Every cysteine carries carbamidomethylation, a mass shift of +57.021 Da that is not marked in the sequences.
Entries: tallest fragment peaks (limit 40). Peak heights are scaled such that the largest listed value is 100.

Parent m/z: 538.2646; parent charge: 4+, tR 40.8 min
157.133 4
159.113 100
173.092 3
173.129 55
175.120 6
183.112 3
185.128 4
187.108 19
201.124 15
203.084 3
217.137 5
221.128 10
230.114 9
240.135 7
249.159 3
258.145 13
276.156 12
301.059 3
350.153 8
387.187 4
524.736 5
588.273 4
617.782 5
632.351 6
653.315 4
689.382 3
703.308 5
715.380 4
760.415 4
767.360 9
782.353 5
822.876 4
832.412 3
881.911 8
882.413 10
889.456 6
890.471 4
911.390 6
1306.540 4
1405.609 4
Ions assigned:
y2 +EK	276.156
y5 +TFE	653.315
y6 +E	782.353
y7 +E	911.390
y8^2+ +H	524.736
y8^3+	350.153
y10 +EE	1306.540
y11 +V	1405.609
y11^2+	703.308
y12^2+ +K	767.360
y14^2+ +TQ	881.911
y14^3+	588.273
b2 +SV	187.108
y2-H2O	258.145
y3-H2O	387.187
y13-NH3^2+	822.876
a2	159.113
internal-VT-CO	173.129
internal-VT-H2O	183.112
internal-VT	201.124
internal-TQ	230.114
y14^2+ isotope	882.413
Ranking:
* SVTVTQKVEEHEETFEEK at M+1 (confidence 0.90)
Bond coverage: 10 of 17
Protein: Neurofilament medium polypeptide (NEFM, A0ABI7YX24)
Organism: Felis catus
Precursor neutral mass: 2149.029 Da (M+1 peak)

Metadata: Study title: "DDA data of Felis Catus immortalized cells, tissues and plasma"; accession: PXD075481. The sample originates from Felis catus. The sample: material: brain tissue; health: healthy. Proteins were subjected to digestion with trypsin. MS/MS on Q Exactive HF, fragmentation by HCD.